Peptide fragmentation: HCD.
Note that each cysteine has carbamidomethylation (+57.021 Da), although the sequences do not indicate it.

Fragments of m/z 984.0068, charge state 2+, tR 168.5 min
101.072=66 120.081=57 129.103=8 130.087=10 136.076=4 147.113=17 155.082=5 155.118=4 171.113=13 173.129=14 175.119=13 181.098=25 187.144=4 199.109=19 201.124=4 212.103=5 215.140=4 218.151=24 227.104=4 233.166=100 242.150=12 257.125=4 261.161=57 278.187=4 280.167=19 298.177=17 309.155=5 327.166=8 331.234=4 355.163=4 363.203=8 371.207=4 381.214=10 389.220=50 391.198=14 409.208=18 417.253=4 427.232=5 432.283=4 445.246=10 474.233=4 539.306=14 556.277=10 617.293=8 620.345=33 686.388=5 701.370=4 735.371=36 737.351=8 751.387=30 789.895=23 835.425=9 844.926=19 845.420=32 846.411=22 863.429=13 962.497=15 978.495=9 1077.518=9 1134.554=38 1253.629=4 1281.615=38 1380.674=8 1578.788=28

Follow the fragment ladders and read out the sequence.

The precursor's neutral mass is 1965.999 Da, given m/z 984.0068 and charge 2+.

Here is the y series, read from the C-terminus and starting from water plus a proton (19.018):
y1 147.113: +128.095 = K
y2 218.151: +71.038 = A
y3 331.234: +113.083 = L/I
y4 432.283: +101.049 = T
y6 620.345: +188.062 = a gap consistent with G + M, or S + T
y7 735.371: +115.026 = D
y8 863.429: +128.058 = Q
y9 962.497: +99.068 = V
y10 1077.518: +115.021 = D
y11 1134.554: +57.036 = G
y12 1281.615: +147.061 = F
y13 1380.674: +99.059 = V
y15 1578.788: +198.114 = a gap consistent with P + T
From the last y ion to the intact peptide (MH+): 388.22 = unidentified residues

b ladder as read from the N-terminus, with a proton (1.007) as the base:
b2 261.161: +260.154 = a gap consistent with F + L/I
b3 389.220: +128.059 = Q
b 686.388: +297.168 = unidentified residues

Reading, N- to C-terminus: (260.154 Da)Q(198.114 Da)VFGDVQD(188.062 Da)TLAK (unresolved stretches are given as masses). L is written for L/I.

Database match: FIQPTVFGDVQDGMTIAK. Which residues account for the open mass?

Gap 260.154 -> FI (260.152)
Gap 198.114 -> PT (198.100)
Gap 188.062 -> GM (188.062)
The whole peptide comes to 1965.987 Da, against 1965.999 measured.

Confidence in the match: very strong
Labelled peaks:
  101.072 Q immonium
  120.081 F immonium
  129.103 y1-H2O
  130.087 y1-NH3
  147.113 y1
  171.113 int PT-CO
  181.098 int PT-H2O
  187.144 int TI-CO
  199.109 int PT
  201.124 y2-NH3
  215.140 int TI
  218.151 y2
  233.166 a2
  242.150 int IQ
  261.161 b2
  280.167 int PTV-H2O
  298.177 int PTV
  309.155 int QPT-H2O
  327.166 int QPT
  331.234 y3
  371.207 b3-H2O
  389.220 b3
  432.283 y4
  445.246 int PTVF
  617.293 int PTVFGD
  620.345 y6
  686.388 b6
  735.371 y7
  789.895 y15^2
  844.926 y16-H2O^2
  845.420 y8-H2O
  846.411 y8-NH3
  863.429 y8
  962.497 y9
  1077.518 y10
  1134.554 y11
  1281.615 y12
  1380.674 y13
  1578.788 y15